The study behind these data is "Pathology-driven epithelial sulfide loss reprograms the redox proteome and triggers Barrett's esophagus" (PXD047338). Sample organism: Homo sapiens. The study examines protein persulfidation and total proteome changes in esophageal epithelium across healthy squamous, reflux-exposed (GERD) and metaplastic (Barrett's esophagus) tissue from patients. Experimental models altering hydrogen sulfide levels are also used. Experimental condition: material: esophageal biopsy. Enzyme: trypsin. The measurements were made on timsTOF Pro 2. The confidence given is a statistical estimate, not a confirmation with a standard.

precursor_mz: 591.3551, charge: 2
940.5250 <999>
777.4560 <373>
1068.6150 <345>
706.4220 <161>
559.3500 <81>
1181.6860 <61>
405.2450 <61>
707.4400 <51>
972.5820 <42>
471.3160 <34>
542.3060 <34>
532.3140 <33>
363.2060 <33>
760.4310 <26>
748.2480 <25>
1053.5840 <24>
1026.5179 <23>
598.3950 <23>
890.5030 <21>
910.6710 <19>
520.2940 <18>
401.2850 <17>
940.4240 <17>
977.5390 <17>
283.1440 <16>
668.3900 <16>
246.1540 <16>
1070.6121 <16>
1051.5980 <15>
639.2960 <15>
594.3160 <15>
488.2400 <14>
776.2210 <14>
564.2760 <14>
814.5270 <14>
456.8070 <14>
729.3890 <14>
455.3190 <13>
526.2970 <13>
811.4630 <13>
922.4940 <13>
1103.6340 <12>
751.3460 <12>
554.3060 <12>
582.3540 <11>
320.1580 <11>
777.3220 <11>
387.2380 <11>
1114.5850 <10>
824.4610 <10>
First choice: IKYAFSLLAR
Est. probability: 99%
Modified residues: none | Molecular formula: C57H92N14O13 | Monoisotopic mass: 1180.6968 Da | Explained intensity: 74% | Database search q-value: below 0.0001 | Order not fixed by the main ion series: S6-L8, A9-R10
Matched peaks: 246.1540 y2; 387.2380 b3-H2O; 405.2450 b3; 526.2970 y9-NH3(2+); 559.3500 y5; 582.3540 prec-H2O(2+); 706.4220 y6; 760.4310 y7-NH3; 777.4560 y7; 922.4940 y8-H2O; 940.5250 y8; 1051.5980 y9-NH3; 1068.6150 y9